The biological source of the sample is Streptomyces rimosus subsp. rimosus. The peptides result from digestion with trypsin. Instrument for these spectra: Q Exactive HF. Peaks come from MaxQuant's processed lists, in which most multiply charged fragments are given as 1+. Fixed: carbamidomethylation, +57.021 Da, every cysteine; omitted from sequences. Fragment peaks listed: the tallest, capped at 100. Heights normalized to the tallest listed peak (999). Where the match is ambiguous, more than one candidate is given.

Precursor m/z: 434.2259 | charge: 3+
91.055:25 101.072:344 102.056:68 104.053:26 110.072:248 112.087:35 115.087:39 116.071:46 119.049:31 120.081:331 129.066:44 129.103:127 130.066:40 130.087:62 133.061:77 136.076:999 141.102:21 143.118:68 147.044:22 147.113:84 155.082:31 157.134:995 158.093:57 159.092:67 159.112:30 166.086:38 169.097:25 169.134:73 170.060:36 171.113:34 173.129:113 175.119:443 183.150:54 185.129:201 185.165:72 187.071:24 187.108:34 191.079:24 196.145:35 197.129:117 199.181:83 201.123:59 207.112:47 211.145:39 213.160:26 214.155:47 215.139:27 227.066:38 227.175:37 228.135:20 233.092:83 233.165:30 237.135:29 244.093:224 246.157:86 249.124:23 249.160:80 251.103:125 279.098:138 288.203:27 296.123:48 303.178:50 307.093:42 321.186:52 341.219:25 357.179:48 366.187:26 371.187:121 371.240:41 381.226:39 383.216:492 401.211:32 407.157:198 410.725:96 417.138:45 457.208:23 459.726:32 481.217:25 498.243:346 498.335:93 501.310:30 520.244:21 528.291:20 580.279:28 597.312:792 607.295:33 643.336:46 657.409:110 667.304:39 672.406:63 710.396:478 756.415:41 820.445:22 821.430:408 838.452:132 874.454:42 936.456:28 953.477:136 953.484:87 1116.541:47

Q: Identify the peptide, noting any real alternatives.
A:
1. ALYDQIVDHAR (very high, 99%)

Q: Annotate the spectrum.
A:
  101.07 Q immonium
  110.07 H immonium
  112.09 R-NH3 immonium
  136.08 Y immonium
  157.13 a2
  158.09 y1-NH3
  175.12 y1
  185.13 b2
  185.17 int. IV-CO
  213.16 int. IV
  244.09 int. DQ
  246.16 y2
  251.10 int. YD-CO
  279.10 int. YD
  341.22 int. QIV
  357.18 int. DQI
  366.19 y3-NH3
  383.22 y3
  407.16 int. YDQ
  410.73 y7-H2O^2
  481.22 y4-NH3
  498.24 y4
  520.24 int. LYDQ
  597.31 y5
  710.40 y6
  820.45 y7-H2O
  821.43 y7-NH3
  838.45 y7
  936.46 y8-NH3
  953.48 y8
  1116.54 y9